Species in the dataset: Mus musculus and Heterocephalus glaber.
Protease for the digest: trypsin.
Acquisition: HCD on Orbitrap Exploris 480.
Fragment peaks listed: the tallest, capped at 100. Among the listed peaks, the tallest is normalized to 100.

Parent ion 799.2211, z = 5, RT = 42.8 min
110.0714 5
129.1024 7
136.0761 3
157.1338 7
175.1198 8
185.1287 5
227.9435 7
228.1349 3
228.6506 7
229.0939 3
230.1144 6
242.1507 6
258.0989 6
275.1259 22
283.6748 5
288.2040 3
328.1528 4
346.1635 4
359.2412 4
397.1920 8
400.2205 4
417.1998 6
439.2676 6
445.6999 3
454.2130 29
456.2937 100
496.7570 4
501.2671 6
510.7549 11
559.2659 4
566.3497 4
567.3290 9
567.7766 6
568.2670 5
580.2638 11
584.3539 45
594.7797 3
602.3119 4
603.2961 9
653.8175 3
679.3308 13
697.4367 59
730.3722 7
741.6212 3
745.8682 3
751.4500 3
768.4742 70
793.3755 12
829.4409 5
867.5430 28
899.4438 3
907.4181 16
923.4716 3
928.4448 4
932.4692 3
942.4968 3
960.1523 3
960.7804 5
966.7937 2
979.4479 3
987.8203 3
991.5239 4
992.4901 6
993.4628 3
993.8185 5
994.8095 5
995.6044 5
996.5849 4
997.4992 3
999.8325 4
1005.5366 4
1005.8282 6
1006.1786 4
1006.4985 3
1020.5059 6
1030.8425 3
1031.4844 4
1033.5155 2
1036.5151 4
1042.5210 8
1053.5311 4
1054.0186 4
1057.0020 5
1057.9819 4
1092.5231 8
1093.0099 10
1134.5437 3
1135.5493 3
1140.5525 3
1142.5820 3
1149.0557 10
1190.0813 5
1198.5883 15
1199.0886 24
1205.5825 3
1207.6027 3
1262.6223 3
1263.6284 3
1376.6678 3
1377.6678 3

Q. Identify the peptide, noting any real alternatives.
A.
#1 HHAAYVNNLNATEEKYQEALVKGDVTTQVALQPALR (secure, 99%)

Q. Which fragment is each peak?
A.
* 175.1198 = y1
* 288.2040 = y2
* 359.2412 = y3
* 456.2937 = y4
* 228.6506 = y4²⁺
* 584.3539 = y5
* 697.4367 = y6
* 768.4742 = y7
* 867.5430 = y8
* 995.6044 = y9
* 991.5239 = y27³⁺
* 275.1259 = b2
* 346.1635 = b3
* 417.1998 = b4
* 580.2638 = b5
* 679.3308 = b6
* 793.3755 = b7
* 397.1920 = b7²⁺
* 907.4181 = b8
* 454.2130 = b8²⁺
* 1020.5059 = b9
* 510.7549 = b9²⁺
* 1134.5437 = b10
* 567.7766 = b10²⁺
* 1205.5825 = b11
* 603.2961 = b11²⁺
* 653.8175 = b12²⁺
* 928.4448 = b16²⁺
* 1057.0020 = b18²⁺
* 1149.0557 = b20²⁺
* 1198.5883 = b21²⁺
* 899.4438 = b24³⁺
* 932.4692 = b25³⁺
* 999.8325 = b27³⁺
* 1042.5210 = b28³⁺
* 439.2676 = y4-NH3
* 567.3290 = y5-NH3
* 751.4500 = y7-NH3
* 328.1528 = b3-H2O
* 445.6999 = b8-NH3²⁺
* 559.2659 = b10-NH3²⁺
* 594.7797 = b11-NH3²⁺
* 1190.0813 = b21-NH3²⁺
* 157.1338 = int. AL-CO
* 185.1287 = int. AL
* 228.1349 = int. NL
* 229.0939 = int. NN
* 230.1144 = int. TQ
* 242.1507 = int. LQ
* 400.2205 = int. LNAT
* 110.0714 = imm(H)
* 136.0761 = imm(Y)
* 1135.5493 = b10 iso1
* 1199.0886 = b21²⁺ iso1

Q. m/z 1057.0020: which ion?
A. m/z 1057.0020 is labelled b18²⁺, which refers to the first 18 residues (HHAAYVNNLNATEEKYQE), charge 2+.

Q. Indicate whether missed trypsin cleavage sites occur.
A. 2, namely after K15 and K22.